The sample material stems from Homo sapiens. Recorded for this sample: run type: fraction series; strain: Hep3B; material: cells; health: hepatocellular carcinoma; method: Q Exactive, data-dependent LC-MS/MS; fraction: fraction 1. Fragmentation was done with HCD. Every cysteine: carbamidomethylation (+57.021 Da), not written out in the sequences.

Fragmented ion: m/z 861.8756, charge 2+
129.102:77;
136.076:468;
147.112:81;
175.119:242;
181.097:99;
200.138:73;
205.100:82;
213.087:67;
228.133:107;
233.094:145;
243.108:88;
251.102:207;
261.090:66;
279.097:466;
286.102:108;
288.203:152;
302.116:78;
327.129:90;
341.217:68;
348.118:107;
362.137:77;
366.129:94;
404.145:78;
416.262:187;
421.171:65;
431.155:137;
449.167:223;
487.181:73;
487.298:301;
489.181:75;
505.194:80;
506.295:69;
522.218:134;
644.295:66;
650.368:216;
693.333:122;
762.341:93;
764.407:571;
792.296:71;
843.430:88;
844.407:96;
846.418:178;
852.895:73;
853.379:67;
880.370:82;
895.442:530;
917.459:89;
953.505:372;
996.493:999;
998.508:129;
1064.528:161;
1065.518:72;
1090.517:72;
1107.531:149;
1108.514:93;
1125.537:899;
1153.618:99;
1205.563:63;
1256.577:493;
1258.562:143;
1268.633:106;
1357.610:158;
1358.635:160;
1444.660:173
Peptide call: YDSTMETMNYAQIR, 0.99
Mods: none | Bonds covered: 12 of 13 | Taxon: Homo sapiens | Observed mass: 1721.737 Da
Marked peaks:
mz,ion
136.076,Y immonium
175.119,y1
205.100,TM-CO internal
233.094,TM internal
251.102,a2
261.090,b2-H2O
279.097,b2
288.203,y2
348.118,b3-H2O
362.137,TME internal
366.129,b3
416.262,y3
449.167,b4-H2O
487.298,y4
650.368,y5
764.407,y6
895.442,y7
996.493,y8
1107.531,y9-H2O
1108.514,y9-NH3
1125.537,y9
1256.577,y10
1357.610,y11
1444.660,y12